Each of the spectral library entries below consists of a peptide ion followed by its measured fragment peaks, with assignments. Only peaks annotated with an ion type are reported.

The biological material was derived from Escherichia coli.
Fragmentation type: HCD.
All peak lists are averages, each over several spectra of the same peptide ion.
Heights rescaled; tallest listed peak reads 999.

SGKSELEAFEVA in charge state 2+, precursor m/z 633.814
90.055 78 y1
102.055 330 E immonium
120.081 999 F immonium
186.123 40 internal GK
189.123 411 y2
191.118 96 internal AF-CO
201.086 35 internal EA
201.123 110 internal EV-CO
211.107 46 internal EV-H2O
219.113 109 internal AF
229.118 66 internal EV
249.122 46 internal FE-CO
273.154 46 b3
277.118 280 internal FE
300.154 38 y3-H2O
366.182 68 b7 2+
376.185 36 internal FEV
401.701 148 b8 2+
461.237 78 a5
475.229 35 b9 2+
489.231 66 b5
602.313 111 b6
713.345 50 b7-H2O
731.355 221 b7
784.384 95 b8-H2O
802.393 586 b8
931.448 89 b9-H2O
1060.495 77 b10-H2O
1078.503 411 b10
ID confidence: 99%

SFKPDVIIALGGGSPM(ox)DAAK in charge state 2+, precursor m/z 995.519
120.081 89 F immonium
129.102 999 y1-H2O
130.087 49 y1-NH3
147.113 93 y1
201.124 37 y2-NH3
207.113 180 a2
218.150 51 y2
235.108 38 b2
289.187 60 y3
312.156 396 internal PDV
341.182 30 internal KPD
345.193 27 b3-H2O
360.123 90 internal PM(ox)D
404.215 47 y4
425.241 200 internal PDVI
431.159 49 internal PM(ox)DA
440.252 42 internal KPDV
502.198 28 internal PM(ox)DAA
538.324 58 internal PDVII
575.283 31 b5
584.304 203 y6-CH4SO
609.362 78 internal PDVIIA
646.360 25 a6
648.303 155 y6
671.339 35 y7-CH4SO
674.351 46 b6
728.361 32 y8-CH4SO
735.337 26 y7
785.382 49 y9-CH4SO
787.437 40 b7
792.361 25 y8
842.401 149 y10-CH4SO
849.383 31 y9
906.398 91 y10
955.485 82 y11-CH4SO
1019.488 53 y11
1026.522 116 y12-CH4SO
1090.523 56 y12
1139.608 73 y13-CH4SO
1203.617 41 y13
1252.701 39 y14-CH4SO
1563.847 54 y17-CH4SO
ID confidence: 99%

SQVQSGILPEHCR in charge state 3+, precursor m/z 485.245
101.071 148 Q immonium
102.055 69 E immonium
110.071 807 H immonium
112.087 53 R-NH3 immonium
175.119 259 y1
198.087 92 b2-H2O
199.071 157 b2-NH3
216.098 701 b2
241.075 87 internal HC
249.098 59 internal EH-H2O
258.144 114 internal SGI
267.108 66 internal EH
273.119 59 internal QSG
321.144 166 y5 2+
364.161 61 internal PEH
398.160 104 y3-NH3
415.186 286 y3
544.229 151 y4
624.255 116 y5-NH3
641.282 999 y5
754.366 233 y6
924.471 132 y8
1011.502 213 y9
ID confidence: 99%

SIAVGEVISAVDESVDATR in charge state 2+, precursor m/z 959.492
102.055 120 E immonium
129.102 431 internal VG-CO
143.118 227 internal AV-CO
157.097 131 internal VG
157.134 141 internal IA-CO
158.093 105 y1-NH3
159.077 97 internal SA
169.098 81 internal SV-H2O
171.113 248 internal AV
173.129 640 a2
175.119 710 y1
183.113 82 b2-H2O
185.129 223 internal IA
185.165 106 internal VI-CO
187.108 82 internal SV
201.124 999 b2
213.160 78 internal VI
228.135 182 internal AVG
229.119 99 internal EV
240.135 94 internal SAV-H2O
254.150 125 b3-H2O
258.146 121 internal SAV
272.160 865 b3
284.198 76 internal IAV
347.203 585 y3
353.219 86 b4-H2O
357.178 220 internal AVGE
385.210 94 internal VGEV
410.242 101 b5-H2O
428.252 101 b5
462.233 99 y4
539.284 132 b6-H2O
557.293 145 b6
648.332 206 y6
777.373 445 y7
892.403 233 y8
991.471 247 y9
1062.509 267 y10
1149.538 793 y11
1262.623 628 y12
1361.695 263 y13
1490.742 97 y14
1547.756 443 y15
ID confidence: 99%